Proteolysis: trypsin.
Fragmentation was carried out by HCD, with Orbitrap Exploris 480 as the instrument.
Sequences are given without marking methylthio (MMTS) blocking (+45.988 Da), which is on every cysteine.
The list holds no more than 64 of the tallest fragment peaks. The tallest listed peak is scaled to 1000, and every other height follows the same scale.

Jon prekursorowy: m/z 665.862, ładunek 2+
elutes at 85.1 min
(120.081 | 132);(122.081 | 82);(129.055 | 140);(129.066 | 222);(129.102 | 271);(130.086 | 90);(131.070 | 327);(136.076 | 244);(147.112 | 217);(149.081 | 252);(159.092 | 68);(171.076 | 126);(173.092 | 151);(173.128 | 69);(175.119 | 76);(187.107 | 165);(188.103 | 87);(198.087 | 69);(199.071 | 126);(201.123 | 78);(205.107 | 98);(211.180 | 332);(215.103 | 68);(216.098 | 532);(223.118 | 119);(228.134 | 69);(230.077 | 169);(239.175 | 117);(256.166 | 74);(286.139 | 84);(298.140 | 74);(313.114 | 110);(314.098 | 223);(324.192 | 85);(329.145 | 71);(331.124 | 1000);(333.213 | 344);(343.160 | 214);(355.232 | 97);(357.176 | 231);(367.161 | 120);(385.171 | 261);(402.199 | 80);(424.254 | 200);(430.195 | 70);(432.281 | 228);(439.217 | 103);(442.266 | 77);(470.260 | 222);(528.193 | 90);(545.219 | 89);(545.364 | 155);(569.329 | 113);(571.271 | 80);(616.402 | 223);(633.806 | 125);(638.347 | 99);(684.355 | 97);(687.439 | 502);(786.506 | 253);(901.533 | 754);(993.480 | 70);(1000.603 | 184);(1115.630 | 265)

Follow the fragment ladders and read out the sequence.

The 2+ precursor ion, m/z 665.862, has neutral mass 1329.709 Da.

The y ions, taken from the C-terminus, build up from water plus a proton (19.018):
y1 147.112: +128.094 = K
y3 333.213: +186.101 = a gap that fits S + V (order open)
y4 432.281: +99.068 = V
y5 545.364: +113.083 = L/I
y6 616.402: +71.038 = A
y7 687.439: +71.037 = A
y8 786.506: +99.067 = V
y9 901.533: +115.027 = D
y10 1000.603: +99.070 = V
y11 1115.630: +115.027 = D
From the last y ion up to MH+: 215.09 = a gap that fits N + T, or Q + S (order open)

We read the b series from the N-terminus, starting from a proton (1.007):
b2 216.098: +215.091 = a gap that fits N + T, or Q + S (order open)
b3 331.124: +115.026 = D
b4 430.195: +99.071 = V
b5 545.219: +115.024 = D

Sequence with mass gaps: <215.091>DVDVAALV<186.101>K. L stands for leucine or isoleucine, which have the same mass.

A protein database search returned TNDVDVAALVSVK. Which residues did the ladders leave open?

TN accounts for the 215.091 gap (calc. 215.091).
SV accounts for the 186.101 gap (calc. 186.100).
Peptide mass: 1329.714 Da (calculated).

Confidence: 0.99
Assigned peaks: 129.102 (y_1-H2O) | 130.086 (y_1-NH3) | 147.112 (y_1) | 187.107 (int(VS)) | 188.103 (a_2) | 198.087 (b_2-H2O) | 199.071 (b_2-NH3) | 215.103 (int(DV)) | 216.098 (b_2) | 230.077 (int(ND)) | 256.166 (int(AAL)) | 286.139 (int(DVA)) | 313.114 (b_3-H2O) | 314.098 (b_3-NH3) | 329.145 (int(NDV)) | 331.124 (b_3) | 333.213 (y_3) | 355.232 (int(VAAL)) | 357.176 (int(DVAA)) | 402.199 (a_4) | 430.195 (b_4) | 432.281 (y_4) | 442.266 (y_9-H2O++) | 528.193 (b_5-NH3) | 545.219 (b_5) | 545.364 (y_5) | 616.402 (y_6) | 687.439 (y_7) | 786.506 (y_8) | 901.533 (y_9) | 1000.603 (y_10) | 1115.630 (y_11)